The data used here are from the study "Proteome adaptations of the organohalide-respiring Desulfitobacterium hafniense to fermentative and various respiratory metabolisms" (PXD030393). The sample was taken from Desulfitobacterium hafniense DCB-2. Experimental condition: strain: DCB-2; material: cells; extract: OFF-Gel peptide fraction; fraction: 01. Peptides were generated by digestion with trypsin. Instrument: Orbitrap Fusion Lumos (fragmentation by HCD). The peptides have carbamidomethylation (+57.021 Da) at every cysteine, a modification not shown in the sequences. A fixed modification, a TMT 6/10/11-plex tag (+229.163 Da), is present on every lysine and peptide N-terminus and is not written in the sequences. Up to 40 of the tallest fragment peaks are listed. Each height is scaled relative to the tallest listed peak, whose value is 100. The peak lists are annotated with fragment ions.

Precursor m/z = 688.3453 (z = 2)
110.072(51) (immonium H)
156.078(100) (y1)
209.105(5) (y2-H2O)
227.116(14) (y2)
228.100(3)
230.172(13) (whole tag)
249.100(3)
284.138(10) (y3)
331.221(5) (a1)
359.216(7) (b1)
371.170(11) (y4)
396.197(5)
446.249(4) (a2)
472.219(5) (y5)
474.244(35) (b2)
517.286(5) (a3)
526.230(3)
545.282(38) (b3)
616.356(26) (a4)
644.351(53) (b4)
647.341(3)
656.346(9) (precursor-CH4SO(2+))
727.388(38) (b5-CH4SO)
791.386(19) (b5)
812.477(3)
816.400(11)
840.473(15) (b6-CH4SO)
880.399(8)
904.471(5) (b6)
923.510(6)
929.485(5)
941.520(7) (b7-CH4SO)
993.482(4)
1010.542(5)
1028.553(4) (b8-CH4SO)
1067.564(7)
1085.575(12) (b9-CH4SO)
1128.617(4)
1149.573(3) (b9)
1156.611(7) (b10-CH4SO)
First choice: EDAVM[+15.9949]LTSGAH, 99%
Modified residues: oxidation on M5
Calculated mass: 1374.6652 Da
Error: +7.9 ppm
Intensity explained: 88%
Bond coverage: 10 of 10
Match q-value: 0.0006
Protein's organism: Desulfitobacterium hafniense
Observed mass: 1374.676 Da
Specificity: one end was not made by the enzyme
Stretches of unproven order: none